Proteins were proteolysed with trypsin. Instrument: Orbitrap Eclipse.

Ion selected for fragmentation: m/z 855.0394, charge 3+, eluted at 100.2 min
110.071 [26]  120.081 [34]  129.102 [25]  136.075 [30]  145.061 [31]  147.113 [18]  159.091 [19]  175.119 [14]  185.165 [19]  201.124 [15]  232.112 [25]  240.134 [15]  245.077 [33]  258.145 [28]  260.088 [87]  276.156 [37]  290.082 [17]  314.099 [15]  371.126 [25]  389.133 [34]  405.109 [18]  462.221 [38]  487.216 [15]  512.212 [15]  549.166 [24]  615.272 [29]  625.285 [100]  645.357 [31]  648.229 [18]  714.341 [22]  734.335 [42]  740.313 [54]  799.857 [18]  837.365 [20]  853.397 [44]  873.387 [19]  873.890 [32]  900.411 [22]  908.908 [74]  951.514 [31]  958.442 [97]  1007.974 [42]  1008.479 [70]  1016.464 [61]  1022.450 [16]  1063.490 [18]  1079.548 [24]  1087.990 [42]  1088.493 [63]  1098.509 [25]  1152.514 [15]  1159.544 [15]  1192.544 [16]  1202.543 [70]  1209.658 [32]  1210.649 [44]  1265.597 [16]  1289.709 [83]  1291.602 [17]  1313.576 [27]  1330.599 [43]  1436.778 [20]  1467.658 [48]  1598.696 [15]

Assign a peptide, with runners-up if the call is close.
SGDEC(cam)VVAFMHQWYLDYGEEK (99%)

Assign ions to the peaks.
110.071,imm H
120.081,imm F
129.102,y1-H2O+
136.075,imm Y
145.061,b2+
147.113,y1+
159.091,imm W
245.077,int. DE
258.145,y2-H2O+
260.088,b3+
276.156,y2+
290.082,int. EC(cam)
389.133,b4+
405.109,int. DEC(cam)
462.221,y4+
487.216,int. AFMH
549.166,b5+
615.272,int. HQWY
625.285,y5+
648.229,b6+
734.335,y11++
740.313,y6+
799.857,y12++
853.397,y7+
873.387,y13++
873.890,y13++ M+1
908.908,y14++
958.442,y15++
1007.974,y16++
1008.479,y16++ M+1
1016.464,y8+
1087.990,y17++
1088.493,y17++ M+1
1152.514,y18++
1202.543,y9+
1313.576,y10-NH3+
1330.599,y10+
1467.658,y11+
1598.696,y12+

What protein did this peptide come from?
leucine--tRNA ligase (TGME49_292080, S8GI40), residues 685 to 705.

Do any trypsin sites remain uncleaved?
Zero missed sites.

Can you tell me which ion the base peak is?
Peak m/z 625.285 -> y5+: the last 5 residues (YGEEK), charge 1+.